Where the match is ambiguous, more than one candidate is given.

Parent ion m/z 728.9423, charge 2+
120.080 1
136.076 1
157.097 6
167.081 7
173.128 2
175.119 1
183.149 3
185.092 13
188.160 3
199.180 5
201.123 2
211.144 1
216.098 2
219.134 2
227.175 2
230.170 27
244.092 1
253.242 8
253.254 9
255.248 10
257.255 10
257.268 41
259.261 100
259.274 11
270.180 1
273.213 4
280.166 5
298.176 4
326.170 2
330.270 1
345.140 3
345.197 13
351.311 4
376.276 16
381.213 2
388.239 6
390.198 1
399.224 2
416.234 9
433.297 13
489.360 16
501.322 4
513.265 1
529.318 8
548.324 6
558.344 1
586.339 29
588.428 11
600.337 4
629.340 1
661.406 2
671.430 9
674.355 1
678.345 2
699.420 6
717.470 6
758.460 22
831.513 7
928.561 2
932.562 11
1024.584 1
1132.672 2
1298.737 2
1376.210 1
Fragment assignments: 230.170 is whole tag, 326.170 is internal PID, 345.197 is b1, 376.276 is y1, 388.239 is a2, 416.234 is b2, 433.297 is y2, 501.322 is a3, 529.318 is b3, 548.324 is y3, 558.344 is a4, 586.339 is b4, 661.406 is y4, 671.430 is a5, 699.420 is b5, 758.460 is y5, 928.561 is y7, 1024.584 is b8
Top candidate: [+229.1629]-DALGIPIDGK[+229.1629] (99%)
Modifications: a TMT 6/10/11-plex tag on the N-terminus and a TMT 6/10/11-plex tag on K10 | Elemental formula: C60[13C]8H115N13[15N]2O19 | Monoisotopic mass: 1455.8703 Da | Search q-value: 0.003 | Protein's organism: Mytilus galloprovincialis | Neutral mass: 1455.870 Da | Residues the ladder does not order: none

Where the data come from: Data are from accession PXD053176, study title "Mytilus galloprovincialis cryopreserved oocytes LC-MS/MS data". The sample originates from Mytilus galloprovincialis. Sample details: material: oocytes; multiplexed conditions: seawater control, DMSO 1.5 M, ethylene glycol 1.5 M, each cryoprotectant with flash freezing or monitored slow freezing; fraction: 4. Digestion protease: trypsin. For these measurements the instrument was LTQ Orbitrap Elite.